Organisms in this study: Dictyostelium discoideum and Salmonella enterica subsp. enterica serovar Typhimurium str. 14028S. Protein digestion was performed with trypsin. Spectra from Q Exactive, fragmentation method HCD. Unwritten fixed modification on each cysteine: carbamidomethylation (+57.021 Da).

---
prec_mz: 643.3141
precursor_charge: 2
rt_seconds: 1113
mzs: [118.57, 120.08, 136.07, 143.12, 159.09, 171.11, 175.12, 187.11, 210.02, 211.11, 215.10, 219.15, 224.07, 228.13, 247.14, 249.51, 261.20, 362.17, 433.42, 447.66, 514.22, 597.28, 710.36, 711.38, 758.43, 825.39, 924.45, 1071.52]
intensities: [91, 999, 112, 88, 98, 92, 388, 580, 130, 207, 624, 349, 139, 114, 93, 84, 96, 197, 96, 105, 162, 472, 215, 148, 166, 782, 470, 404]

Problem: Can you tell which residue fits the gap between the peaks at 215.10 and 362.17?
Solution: The interval measures 147.07 and matches phenylalanine (F), residue mass 147.07.

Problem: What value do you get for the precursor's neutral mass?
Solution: The value is 1284.614 Da, the product of (m/z − 1.00728) and 2.

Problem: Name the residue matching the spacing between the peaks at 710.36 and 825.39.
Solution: Subtraction gives 115.03, which matches the residue mass of aspartate (D) (115.03).

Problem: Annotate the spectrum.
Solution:
y1	175.12
y4	597.28
y5	710.36
y6	825.39
y7	924.45
y8	1071.52
b2	215.10
b3	362.17
a2	187.11
int. VF-CO	219.15
int. VF	247.14
imm. F	120.08
imm. Y	136.07

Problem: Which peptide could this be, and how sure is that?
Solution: DVFVDIVCYR (near certain)

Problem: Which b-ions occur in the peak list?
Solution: b2 and b3.

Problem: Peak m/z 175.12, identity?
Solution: The peak at m/z 175.12 comes from y1, that is, the last residue (R), charge 1+.

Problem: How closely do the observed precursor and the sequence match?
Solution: Against the calculated m/z of 643.3159, the error is -2.8 ppm.